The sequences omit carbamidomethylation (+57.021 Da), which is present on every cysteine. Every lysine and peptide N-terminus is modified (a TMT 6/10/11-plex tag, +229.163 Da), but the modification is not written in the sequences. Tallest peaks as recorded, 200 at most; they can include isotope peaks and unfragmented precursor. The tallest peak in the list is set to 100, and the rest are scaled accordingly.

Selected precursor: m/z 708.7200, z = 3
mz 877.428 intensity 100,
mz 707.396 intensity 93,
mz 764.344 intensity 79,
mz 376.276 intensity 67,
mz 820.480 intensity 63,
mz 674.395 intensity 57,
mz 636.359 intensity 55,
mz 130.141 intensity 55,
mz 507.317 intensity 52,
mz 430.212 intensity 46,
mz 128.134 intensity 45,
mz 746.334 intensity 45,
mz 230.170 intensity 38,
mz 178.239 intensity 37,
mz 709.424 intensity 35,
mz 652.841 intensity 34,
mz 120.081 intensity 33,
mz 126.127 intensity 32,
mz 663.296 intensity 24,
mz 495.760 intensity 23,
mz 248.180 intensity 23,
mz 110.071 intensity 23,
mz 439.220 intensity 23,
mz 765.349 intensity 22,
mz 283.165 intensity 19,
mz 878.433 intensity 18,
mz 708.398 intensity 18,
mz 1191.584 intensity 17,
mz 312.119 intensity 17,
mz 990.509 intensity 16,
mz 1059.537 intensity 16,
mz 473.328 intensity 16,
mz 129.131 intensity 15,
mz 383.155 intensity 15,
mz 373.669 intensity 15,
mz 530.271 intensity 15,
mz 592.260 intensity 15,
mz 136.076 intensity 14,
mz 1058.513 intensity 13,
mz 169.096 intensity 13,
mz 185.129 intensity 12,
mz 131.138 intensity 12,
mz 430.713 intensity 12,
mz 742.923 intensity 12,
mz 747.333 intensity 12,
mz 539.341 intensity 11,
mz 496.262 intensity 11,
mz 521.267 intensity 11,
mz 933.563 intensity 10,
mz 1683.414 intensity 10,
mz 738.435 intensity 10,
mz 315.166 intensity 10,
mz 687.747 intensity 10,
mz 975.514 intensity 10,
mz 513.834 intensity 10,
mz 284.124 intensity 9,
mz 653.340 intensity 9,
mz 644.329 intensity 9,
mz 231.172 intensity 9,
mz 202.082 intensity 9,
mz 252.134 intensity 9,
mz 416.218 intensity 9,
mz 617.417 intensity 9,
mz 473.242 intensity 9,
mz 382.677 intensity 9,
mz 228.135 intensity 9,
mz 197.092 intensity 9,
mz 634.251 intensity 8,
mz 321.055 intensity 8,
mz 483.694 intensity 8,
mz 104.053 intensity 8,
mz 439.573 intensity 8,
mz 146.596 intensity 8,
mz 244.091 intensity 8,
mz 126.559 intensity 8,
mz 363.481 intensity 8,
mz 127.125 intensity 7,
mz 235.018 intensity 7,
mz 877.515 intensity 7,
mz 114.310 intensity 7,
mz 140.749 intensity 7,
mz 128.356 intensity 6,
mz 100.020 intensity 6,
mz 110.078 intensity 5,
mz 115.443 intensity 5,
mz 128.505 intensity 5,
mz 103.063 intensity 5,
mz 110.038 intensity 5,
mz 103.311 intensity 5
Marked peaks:
376.276  y1 +K
507.317  y2 +M
636.359  y3 +E
820.480  y5 +LA
933.563  y6 +L
592.260  b3 +CSD
663.296  b4 +A
764.344  b5 +T
877.428  b6 +L
990.509  b7 +L
1191.584  b9 +SN
746.334  b5-H2O
1059.537  b8-H2O
185.129  internal LA
202.082  internal SN
228.135  internal NL
315.166  internal LSN
104.053  imm. M
230.170  tag ion
126.127  tag reporter
127.125  tag reporter
128.134  tag reporter
129.131  tag reporter
130.141  tag reporter
131.138  tag reporter
231.172  tag ion+i
747.333  b5-H2O+i
765.349  b5+i
878.433  b6+i
Putative peptide: CSDATLLSNLLAEMK (confidence 99%)
PTMs: only the fixed ones | Chemical formula: C85[13C]8H160N20[15N]2O29S2 | Intensity explained: 49% | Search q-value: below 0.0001 | From protein: AP-3 complex subunit delta domain-containing protein (AP3D1, A0ABI8AS10) | Position in protein: 1196-1210 | Observed mass: 2123.138 Da | Order not fixed by the main ion series: C1-D3, S8-N9, L11-A12

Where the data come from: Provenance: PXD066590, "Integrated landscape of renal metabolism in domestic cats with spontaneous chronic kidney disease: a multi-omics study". Sample origin: Felis catus. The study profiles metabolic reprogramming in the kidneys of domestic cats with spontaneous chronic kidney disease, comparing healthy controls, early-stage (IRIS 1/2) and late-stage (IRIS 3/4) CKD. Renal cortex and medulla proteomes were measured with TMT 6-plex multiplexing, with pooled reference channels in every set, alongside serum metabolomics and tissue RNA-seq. Recorded for this sample: material: kidney medulla. Digestion protease: trypsin. MS used: Orbitrap Fusion Lumos.